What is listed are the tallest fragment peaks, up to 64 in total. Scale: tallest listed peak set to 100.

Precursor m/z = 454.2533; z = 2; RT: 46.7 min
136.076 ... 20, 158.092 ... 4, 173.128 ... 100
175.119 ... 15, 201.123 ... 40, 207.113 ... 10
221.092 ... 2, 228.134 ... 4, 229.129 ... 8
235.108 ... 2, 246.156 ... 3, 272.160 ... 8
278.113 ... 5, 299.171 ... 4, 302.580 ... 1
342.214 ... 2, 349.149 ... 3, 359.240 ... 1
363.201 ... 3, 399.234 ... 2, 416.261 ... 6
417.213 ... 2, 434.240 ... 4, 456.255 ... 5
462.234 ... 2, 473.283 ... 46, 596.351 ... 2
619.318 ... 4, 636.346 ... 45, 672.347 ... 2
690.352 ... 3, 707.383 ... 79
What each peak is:
- y1, 175.119
- y2, 246.156
- y3, 359.240
- y4, 416.261
- y5, 473.283
- y6, 636.346
- y7, 707.383
- b2, 201.123
- b3, 272.160
- y1-17, 158.092
- y2-17, 229.129
- y3-17, 342.214
- y4-17, 399.234
- y5-17, 456.255
- y6-17, 619.318
- y7-17, 690.352
- b4-18, 417.213
- a2, 173.128
- int(AY-28), 207.113
- int(YG), 221.092
- int(GGL), 228.134
- int(AY), 235.108
- int(YGG), 278.113
- int(GGLA), 299.171
- int(AYGG), 349.149
- Y immonium, 136.076
Best candidate: SLAYGGLAR (99%)
Monoisotopic mass: 906.4923 Da; Precursor mass error: -0.3 ppm; Cleavages seen: 7 of 8; Observed mass: 906.492 Da

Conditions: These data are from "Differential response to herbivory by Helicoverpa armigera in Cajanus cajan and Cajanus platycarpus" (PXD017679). Derived from Cajanus cajan. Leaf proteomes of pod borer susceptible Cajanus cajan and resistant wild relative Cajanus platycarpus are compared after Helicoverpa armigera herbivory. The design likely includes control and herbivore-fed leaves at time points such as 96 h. Sample details: material: leaf. The proteins underwent trypsin digestion. Acquisition instrument: Q Exactive HF.